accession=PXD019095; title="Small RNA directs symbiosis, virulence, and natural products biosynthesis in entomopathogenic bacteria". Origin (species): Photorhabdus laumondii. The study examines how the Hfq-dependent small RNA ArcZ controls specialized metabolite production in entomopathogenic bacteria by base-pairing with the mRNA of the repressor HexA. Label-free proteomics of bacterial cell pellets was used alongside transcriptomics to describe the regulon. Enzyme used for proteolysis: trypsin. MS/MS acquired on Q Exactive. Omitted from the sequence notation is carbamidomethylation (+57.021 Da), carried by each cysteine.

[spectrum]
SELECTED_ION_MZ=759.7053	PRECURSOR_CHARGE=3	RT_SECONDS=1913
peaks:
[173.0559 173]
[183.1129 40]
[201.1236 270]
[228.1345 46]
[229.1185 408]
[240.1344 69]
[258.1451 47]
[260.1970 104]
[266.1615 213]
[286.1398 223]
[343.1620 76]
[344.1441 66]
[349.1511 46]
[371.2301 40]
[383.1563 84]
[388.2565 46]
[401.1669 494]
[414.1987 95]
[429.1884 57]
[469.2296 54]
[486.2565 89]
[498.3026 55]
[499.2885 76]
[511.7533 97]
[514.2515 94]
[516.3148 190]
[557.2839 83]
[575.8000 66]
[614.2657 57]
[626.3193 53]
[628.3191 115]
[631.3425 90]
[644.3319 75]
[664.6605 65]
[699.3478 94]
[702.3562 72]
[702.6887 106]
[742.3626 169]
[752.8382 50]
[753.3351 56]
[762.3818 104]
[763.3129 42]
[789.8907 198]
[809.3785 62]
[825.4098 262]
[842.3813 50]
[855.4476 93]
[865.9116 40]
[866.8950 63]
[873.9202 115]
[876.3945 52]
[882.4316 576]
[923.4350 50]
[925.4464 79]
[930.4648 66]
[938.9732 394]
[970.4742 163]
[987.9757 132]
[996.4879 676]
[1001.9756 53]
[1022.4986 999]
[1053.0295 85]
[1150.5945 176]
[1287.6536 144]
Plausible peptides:
1. GDIDLNAYQHKPYMDQQIK (high)
Modifications: none | Molecular formula: C100H153N27O32S | Theoretical neutral mass: 2276.0896 Da | Mass error: +2.0 ppm | Explained intensity: 85% | Source protein: Lipoprotein (GPY51_13010, A0A6L9JT83) | Protein positions: 79-97 | Organism: Photorhabdus laumondii
Peak identities:
173.0559: b2
201.1236: internal-DI-CO
228.1345: internal-LN
229.1185: internal-DI
258.1451: a3
260.1970: y2
266.1615: internal-HK
286.1398: b3
343.1620: internal-DLN
344.1441: internal-DID
349.1511: internal-NAY
371.2301: y3-NH3
383.1563: b4-H2O
388.2565: y3
401.1669: b4
414.1987: internal-DLNA
429.1884: internal-YQH
486.2565: a5
498.3026: y4-H2O
499.2885: y4-NH3
511.7533: y8++
514.2515: b5
516.3148: y4
557.2839: internal-YQHK
575.8000: y9++
631.3425: y5
644.3319: y10++
664.6605: y16+++
702.3562: y17+++
702.6887: y17+++ iso1
762.3818: y6
763.3129: internal-PYMDQQ
789.8907: y12++
825.4098: y13++
873.9202: y14-NH3++
882.4316: y14++
925.4464: y7
930.4648: y15-NH3++
938.9732: y15++
987.9757: y16-NH3++
996.4879: y16++
1022.4986: y8
1053.0295: y17++
1150.5945: y9
1287.6536: y10